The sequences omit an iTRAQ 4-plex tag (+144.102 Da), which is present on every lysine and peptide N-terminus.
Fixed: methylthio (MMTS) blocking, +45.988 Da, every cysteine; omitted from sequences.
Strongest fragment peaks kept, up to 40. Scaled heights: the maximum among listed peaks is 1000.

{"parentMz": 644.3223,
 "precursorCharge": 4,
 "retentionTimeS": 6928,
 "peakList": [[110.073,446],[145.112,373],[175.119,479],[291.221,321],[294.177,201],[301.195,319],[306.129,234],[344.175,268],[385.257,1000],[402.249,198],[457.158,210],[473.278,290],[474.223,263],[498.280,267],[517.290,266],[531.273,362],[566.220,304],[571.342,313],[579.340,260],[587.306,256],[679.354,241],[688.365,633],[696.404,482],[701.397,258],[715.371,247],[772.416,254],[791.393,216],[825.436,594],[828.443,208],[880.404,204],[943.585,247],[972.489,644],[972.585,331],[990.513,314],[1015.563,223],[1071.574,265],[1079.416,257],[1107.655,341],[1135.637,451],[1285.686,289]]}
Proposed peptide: YCHQGGENPITLVFHGNQLTR
Estimated confidence: strong
Elemental formula: C109[13C]3H172N33[15N]O32S2
Monoisotopic mass: 2573.2389 Da
Error: +8.2 ppm
Share of listed intensity explained: 27%
Bonds covered: 7 of 20
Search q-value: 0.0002
From protein: GTPase Der (der, B5EJF7)
Neutral mass: 2573.260 Da
Order not shown by the fragments: Y1-N8, P9-I10, T11-L12, G16-T20
Identified fragments:
| m/z | ion |
|---|---|
| 110.073 | imm. H |
| 175.119 | y_1 |
| 688.365 | y_6 |
| 825.436 | y_7 |
| 972.489 | y_8 |
| 1071.574 | y_9 |
| 1079.416 | b_8 |
| 1285.686 | y_11 |

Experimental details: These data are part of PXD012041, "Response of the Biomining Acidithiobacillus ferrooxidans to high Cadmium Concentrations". This one is from Acidithiobacillus ferrooxidans ATCC 53993. The sample: strain: ATCC 53993; material: cells; itraq mix: control (114), adapted to 100 mM CdSO4 (115), 60 min shock in 75 mM CdSO4 (116). Digestion: trypsin. MS instrument: TripleTOF 5600.